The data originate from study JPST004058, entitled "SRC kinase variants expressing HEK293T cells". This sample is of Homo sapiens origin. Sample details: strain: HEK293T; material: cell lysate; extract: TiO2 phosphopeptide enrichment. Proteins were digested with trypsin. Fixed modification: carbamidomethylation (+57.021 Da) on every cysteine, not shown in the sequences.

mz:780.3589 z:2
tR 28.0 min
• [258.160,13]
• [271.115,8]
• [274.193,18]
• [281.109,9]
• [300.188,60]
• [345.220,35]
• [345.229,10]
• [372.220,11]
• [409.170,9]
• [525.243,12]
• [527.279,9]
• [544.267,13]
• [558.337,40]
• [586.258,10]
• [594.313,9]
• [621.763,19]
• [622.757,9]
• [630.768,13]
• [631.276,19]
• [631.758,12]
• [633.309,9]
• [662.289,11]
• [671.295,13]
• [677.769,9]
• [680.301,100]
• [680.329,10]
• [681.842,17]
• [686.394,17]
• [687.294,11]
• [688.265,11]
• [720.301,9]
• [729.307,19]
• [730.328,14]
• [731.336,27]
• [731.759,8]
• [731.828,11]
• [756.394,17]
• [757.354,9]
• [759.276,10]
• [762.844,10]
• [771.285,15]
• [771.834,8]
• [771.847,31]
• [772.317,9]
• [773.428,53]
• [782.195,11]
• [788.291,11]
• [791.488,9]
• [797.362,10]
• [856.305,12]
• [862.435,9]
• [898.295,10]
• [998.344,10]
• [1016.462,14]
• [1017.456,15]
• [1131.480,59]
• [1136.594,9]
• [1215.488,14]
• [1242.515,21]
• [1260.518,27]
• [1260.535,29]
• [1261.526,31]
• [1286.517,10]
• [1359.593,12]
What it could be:
1) SLVEDY[Phospho]SQNVAVR (prob. 99%)
PTMs: phosphorylation on Y6; Formula: C63H103N18O26P; Bond coverage: 9 of 12; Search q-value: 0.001; Precursor neutral mass: 1558.703 Da; Specificity: one end was not made by the enzyme
Fragment annotation: 300.188 b3, 345.229 y3, 544.267 b5, 558.337 y5, 621.763 y10-18^2+, 630.768 y10^2+, 671.295 y11-18^2+, 680.301 y11^2+, 686.394 y6, 756.394 y7-17, 771.847 prec-17^2+, 773.428 y7, 856.305 b7-18, 1016.462 y8, 1131.480 y9, 1215.488 b10, 1242.515 y10-18, 1260.518 y10, 1261.526 y10 M+1, 1286.517 b11, 1359.593 y11